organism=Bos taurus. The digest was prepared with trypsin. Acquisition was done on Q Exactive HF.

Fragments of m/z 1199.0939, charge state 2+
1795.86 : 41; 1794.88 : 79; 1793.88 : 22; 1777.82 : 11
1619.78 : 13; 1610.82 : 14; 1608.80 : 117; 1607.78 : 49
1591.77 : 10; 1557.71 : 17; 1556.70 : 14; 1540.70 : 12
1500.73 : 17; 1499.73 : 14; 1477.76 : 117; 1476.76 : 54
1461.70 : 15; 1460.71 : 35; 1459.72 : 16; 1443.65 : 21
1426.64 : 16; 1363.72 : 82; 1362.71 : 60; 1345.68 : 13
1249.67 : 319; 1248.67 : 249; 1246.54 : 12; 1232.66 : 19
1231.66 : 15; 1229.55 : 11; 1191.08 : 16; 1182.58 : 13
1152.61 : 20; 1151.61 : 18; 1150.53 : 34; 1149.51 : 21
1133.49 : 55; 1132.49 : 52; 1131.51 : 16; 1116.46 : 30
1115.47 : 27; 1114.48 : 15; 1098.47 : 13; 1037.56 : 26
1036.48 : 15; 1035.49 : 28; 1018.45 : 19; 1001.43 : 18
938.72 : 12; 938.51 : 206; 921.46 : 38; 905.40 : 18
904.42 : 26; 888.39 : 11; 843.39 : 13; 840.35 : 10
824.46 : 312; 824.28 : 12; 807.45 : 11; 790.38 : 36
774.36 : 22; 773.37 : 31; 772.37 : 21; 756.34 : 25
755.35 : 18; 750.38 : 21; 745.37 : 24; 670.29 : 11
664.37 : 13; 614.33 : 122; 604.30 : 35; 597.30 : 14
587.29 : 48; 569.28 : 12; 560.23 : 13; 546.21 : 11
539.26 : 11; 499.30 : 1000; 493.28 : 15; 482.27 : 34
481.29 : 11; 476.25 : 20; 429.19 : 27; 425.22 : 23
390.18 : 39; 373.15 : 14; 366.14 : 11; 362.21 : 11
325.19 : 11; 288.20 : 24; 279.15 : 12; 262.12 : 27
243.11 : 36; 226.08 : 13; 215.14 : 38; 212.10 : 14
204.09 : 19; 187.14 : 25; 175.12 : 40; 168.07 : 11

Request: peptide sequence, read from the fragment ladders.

The precursor at m/z 1199.0939, charge 2+, has a neutral mass of 2396.173 Da.

Stepping through the y ions from the C-terminus, beginning from water plus a proton (19.018):
y1 175.12: +156.10 = R
y2 288.20: +113.08 = L/I
y4 499.30: +211.10 = a mass that would fit N + P
y5 614.33: +115.03 = D
y7 824.46: +210.13 = a mass that would fit L/I + P
y8 938.51: +114.05 = N
y10 1151.61: +213.10 = a mass that would fit N + V
y11 1248.67: +97.06 = P
y12 1362.71: +114.04 = N
y13 1476.76: +114.05 = N
y14 1607.78: +131.02 = M
y15 1793.88: +186.10 = W
Last y ion to MH+: 603.30 = an unassigned stretch

b ladder from the N-terminus, baseline proton = 1.007:
b2 215.14: +214.13 = a mass that would fit L/I + T
b3 362.21: +147.07 = F
b4 476.25: +114.04 = N
b5 604.30: +128.05 = Q
b6 790.38: +186.08 = W
b ion 1149.51: +359.13 = an unassigned stretch

Partial sequence: <214.13>FNQWMNNP<213.10>N<210.13>D<211.10>LR. Read L as L or I.

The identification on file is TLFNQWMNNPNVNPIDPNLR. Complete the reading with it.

Gap 214.13 -> TL (214.132)
Gap 213.10 -> NV (213.111)
Gap 210.13 -> PI (210.137)
Gap 211.10 -> PN (211.096)
Its calculated mass is 2396.170 Da, and the precursor gives 2396.173.

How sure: firm, 99%
Labelled peaks: 175.12 y1, 187.14 a2, 212.10 NP internal, 215.14 b2, 243.11 NQ internal, 262.12 FN internal, 288.20 y2, 325.19 NPI internal, 362.21 b3, 390.18 FNQ internal, 425.22 NPNV internal, 429.19 NQW internal, 476.25 b4, 482.27 y4-NH3, 499.30 y4, 546.21 WMNN internal, 560.23 NQWM internal, 587.29 b5-NH3, 597.30 y5-NH3, 604.30 b5, 614.33 y5, 772.37 b6-H2O, 773.37 b6-NH3, 790.38 b6, 824.46 y7, 938.51 y8, 1018.45 b8-NH3, 1131.51 b9-H2O, 1132.49 b9-NH3, 1133.49 b9-NH3 iso1, 1149.51 b9, 1151.61 y10, 1152.61 y10 iso1, 1229.55 b10-NH3, 1248.67 y11, 1249.67 y11 iso1, 1345.68 y12-NH3, 1362.71 y12, 1363.72 y12 iso1, 1459.72 y13-NH3, 1476.76 y13, 1556.70 b13-NH3, 1557.71 b13-NH3 iso1, 1607.78 y14, 1793.88 y15